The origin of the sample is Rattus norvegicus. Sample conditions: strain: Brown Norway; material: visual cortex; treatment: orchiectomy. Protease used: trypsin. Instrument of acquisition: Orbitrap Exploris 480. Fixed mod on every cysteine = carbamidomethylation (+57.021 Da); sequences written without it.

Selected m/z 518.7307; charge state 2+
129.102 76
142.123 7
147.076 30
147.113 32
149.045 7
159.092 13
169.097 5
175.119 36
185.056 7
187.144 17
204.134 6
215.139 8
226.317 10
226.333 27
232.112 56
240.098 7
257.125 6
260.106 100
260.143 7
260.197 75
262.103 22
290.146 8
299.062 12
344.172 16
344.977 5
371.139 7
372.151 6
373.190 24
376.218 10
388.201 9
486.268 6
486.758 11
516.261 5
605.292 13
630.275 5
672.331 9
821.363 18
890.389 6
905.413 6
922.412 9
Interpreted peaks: 147.076: y1, 262.103: y2, 905.413: y7, 260.143: b2, 388.201: b3, 516.261: b4, 890.389: b7, 372.151: y3-18, 630.275: b5-17
Sequence: MKQQMQDQ
Probability: 0.90
Formula: C40H69N13O15S2 | Calculated mass: 1035.4478 Da | Intensity explained: 13% | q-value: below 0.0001
Apparently also in the isolation window: ITSEGGDGATK (2+), giving 147.113: y1, 215.139: b2, 376.218: y4, 605.292: y7, 821.363: y9, 922.412: y10